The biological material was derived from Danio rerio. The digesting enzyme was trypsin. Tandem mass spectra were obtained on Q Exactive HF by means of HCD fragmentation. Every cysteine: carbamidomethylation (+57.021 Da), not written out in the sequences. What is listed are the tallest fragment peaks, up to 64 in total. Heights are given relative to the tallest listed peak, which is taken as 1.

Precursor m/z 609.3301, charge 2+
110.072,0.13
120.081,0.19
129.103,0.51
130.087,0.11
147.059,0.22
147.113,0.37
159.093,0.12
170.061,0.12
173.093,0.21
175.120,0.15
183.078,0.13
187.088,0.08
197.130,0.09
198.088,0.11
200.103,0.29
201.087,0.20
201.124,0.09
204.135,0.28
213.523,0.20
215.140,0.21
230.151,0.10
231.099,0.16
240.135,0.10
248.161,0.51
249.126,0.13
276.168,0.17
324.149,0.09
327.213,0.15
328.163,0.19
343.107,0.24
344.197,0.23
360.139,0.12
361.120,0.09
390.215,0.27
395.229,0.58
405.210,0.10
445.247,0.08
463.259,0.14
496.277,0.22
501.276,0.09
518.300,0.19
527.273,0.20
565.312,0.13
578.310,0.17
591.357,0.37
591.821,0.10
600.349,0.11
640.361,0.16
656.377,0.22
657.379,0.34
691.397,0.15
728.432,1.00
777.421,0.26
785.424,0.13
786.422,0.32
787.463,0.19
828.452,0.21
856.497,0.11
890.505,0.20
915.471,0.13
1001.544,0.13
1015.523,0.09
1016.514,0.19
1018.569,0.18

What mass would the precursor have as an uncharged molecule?
Multiplying (m/z − 1.00728) by 2 gives a neutral mass of 1216.646 Da.

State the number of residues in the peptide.
Its length is 10 residues.

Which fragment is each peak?
110.072	imm. H
129.103	y_1-H2O
130.087	y_1-NH3
147.113	y_1
159.093	imm. W
183.078	b_2-NH3
200.103	b_2
204.135	y_2
328.163	b_3
390.215	y_3
501.276	y_8-NH3^2+
527.273	y_4
578.310	b_5
640.361	y_5
691.397	b_6
777.421	y_6
828.452	b_7
890.505	y_7
1001.544	y_8-NH3
1018.569	y_8

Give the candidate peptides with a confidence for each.
* AQQLHLHWGK 99%

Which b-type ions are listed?
b2, b3, b5, b6 and b7.

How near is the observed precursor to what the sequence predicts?
The m/z calculates to 609.3305, so the error is -0.7 ppm.